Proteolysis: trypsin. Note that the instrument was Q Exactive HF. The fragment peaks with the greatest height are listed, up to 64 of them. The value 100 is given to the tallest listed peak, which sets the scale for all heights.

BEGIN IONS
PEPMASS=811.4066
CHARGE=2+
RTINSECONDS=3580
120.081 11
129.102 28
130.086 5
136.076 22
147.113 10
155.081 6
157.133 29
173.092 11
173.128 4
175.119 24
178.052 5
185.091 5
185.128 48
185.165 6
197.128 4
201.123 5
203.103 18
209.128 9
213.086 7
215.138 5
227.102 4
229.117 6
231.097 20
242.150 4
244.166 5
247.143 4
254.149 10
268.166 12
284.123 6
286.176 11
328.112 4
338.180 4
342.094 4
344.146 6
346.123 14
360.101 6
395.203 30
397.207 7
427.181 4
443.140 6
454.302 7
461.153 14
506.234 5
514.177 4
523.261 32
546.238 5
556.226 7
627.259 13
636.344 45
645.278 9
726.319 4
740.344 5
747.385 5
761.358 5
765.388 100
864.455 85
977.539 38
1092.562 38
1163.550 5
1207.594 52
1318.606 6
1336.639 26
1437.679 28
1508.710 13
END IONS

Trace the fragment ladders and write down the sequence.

The neutral mass is 1620.799 Da for the 2+ precursor at m/z 811.4066.

y series, C-terminal residue first, counted from water plus a proton (19.018):
y1 175.119: +156.101 = R
y2 338.180: +163.061 = Y
y3 395.203: +57.023 = G
y4 523.261: +128.058 = Q
y5 636.344: +113.083 = L/I
y6 765.388: +129.044 = E
y7 864.455: +99.067 = V
y8 977.539: +113.084 = L/I
y9 1092.562: +115.023 = D
y10 1207.594: +115.032 = D
y11 1336.639: +129.045 = E
y12 1437.679: +101.040 = T
y13 1508.710: +71.031 = A
Subtracting the last y ion from MH+: 113.10 = L/I

The b ions, taken from the N-terminus, build up from a proton (1.007):
b2 185.128: +184.121 = tentatively A + L/I, order unknown
b3 286.176: +101.048 = T
b(n) 645.278: +359.102 = tentatively C(+125.05) + M, order unknown

Record: peptide IATEDDLVEIQGYR, matched; mass 1620.800 Da, calculated. The ladders do not distinguish L from I.

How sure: confident
Fragment assignments: 175.119 (y1 +R), 338.180 (y2 +Y), 395.203 (y3 +G), 523.261 (y4 +Q), 636.344 (y5 +I), 765.388 (y6 +E), 864.455 (y7 +V), 977.539 (y8 +L), 1092.562 (y9 +D), 1207.594 (y10 +D), 1336.639 (y11 +E), 1437.679 (y12 +T), 1508.710 (y13 +A), 185.128 (b2 +IA), 286.176 (b3 +T), 645.278 (b6 +EDD), 506.234 (y4-NH3), 268.166 (b3-H2O), 397.207 (b4-H2O), 627.259 (b6-H2O), 740.344 (b7-H2O), 157.133 (a2), 155.081 (internal-AT-H2O), 173.092 (internal-AT), 201.123 (internal-DL-CO), 203.103 (internal-TE-CO), 213.086 (internal-TE-H2O), 229.117 (internal-DL), 231.097 (internal-TE), 242.150 (internal-IQ), 328.112 (internal-TED-H2O), 342.094 (internal-EDD-H2O), 344.146 (internal-DDL), 346.123 (internal-TED), 360.101 (internal-EDD), 461.153 (internal-TEDD), 136.076 (Imm-Y)